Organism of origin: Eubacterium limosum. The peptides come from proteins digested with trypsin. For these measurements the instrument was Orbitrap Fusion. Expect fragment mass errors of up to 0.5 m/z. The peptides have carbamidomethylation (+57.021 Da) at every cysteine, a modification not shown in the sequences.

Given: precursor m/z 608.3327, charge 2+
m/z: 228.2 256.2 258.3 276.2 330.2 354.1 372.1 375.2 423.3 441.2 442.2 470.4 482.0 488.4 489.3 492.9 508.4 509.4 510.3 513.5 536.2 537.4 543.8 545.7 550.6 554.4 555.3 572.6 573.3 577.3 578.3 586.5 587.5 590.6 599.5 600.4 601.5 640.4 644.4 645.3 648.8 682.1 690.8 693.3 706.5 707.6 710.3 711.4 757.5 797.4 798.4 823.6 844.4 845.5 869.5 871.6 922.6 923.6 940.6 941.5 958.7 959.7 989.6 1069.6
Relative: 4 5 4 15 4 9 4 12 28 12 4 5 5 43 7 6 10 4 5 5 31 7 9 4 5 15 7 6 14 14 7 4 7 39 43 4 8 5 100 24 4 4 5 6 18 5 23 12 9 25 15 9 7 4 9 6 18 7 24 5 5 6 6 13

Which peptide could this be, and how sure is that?
EQNSLGVLVEK
Chance of being right: 99%

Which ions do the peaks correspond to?
y2 at 276.2; y3 at 375.2; y4 at 488.4; y5 at 587.5; y6 at 644.4; y7 at 757.5; y9 at 958.7; y10^2+ at 543.8; b3 at 372.1; b9 at 940.6; b10 at 1069.6; y4-18 at 470.4; b3-18 at 354.1; b4-18 at 441.2; b5-18 at 554.4; b7-18 at 710.3; b9-18 at 922.6; precursor-18^2+ at 599.5; y4 13C at 489.3; y6 13C at 645.3

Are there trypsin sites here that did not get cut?
Missed cleavages: none.

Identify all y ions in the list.
y2, y3, y4, y5, y6, y7, y9 and y10.

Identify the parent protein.
LacI family DNA-binding transcriptional regulator (B2M23_15615, A0AAC9QW82), residues 105 to 115 (other genes whose proteins hold it: 1).